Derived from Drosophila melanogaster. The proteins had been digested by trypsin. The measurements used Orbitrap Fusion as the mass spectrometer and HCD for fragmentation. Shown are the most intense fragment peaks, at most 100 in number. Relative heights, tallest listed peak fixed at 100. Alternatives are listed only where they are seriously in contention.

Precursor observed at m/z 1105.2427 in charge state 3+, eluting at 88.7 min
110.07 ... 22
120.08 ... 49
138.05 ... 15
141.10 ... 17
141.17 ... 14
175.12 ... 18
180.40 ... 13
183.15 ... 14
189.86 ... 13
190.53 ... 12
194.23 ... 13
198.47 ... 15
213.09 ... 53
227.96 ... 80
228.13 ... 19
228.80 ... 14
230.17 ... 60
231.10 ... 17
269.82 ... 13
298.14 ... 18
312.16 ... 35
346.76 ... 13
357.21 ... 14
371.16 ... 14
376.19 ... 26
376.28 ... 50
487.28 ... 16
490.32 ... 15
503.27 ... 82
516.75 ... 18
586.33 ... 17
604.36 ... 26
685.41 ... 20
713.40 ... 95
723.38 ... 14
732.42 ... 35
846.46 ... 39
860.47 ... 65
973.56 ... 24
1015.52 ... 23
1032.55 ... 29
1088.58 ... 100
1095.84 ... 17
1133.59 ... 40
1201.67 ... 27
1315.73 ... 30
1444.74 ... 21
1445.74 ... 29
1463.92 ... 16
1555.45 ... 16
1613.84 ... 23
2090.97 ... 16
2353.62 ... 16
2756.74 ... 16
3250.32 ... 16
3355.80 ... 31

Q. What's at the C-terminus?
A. K (lysine).

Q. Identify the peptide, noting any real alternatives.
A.
#1 [TMT6plex]-SGEPIFLDINISGEPAPDVTWNQNNK[TMT6plex]	firm, 99%

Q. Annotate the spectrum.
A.
  376.28 y1 +K[TMT6plex]
  490.32 y2 +N
  604.36 y3 +N
  732.42 y4 +Q
  846.46 y5 +N
  1032.55 y6 +W
  1133.59 y7 +T
  1444.74 y10 +PDV
  503.27 b3 +[TMT6plex]-SGE
  713.40 b5 +PI
  860.47 b6 +F
  973.56 b7 +L
  1088.58 b8 +D
  1201.67 b9 +I
  1315.73 b10 +N
  1015.52 y6-NH3
  685.41 a5
  213.09 int(PD)
  228.13 int(IN)
  298.14 int(EPA)
  312.16 int(PDV)
  371.16 int(SGEP)
  376.19 int(FLD)
  586.33 int(PIFLD)
  120.08 Imm-F
  230.17 whole tag
  1445.74 y10 M+1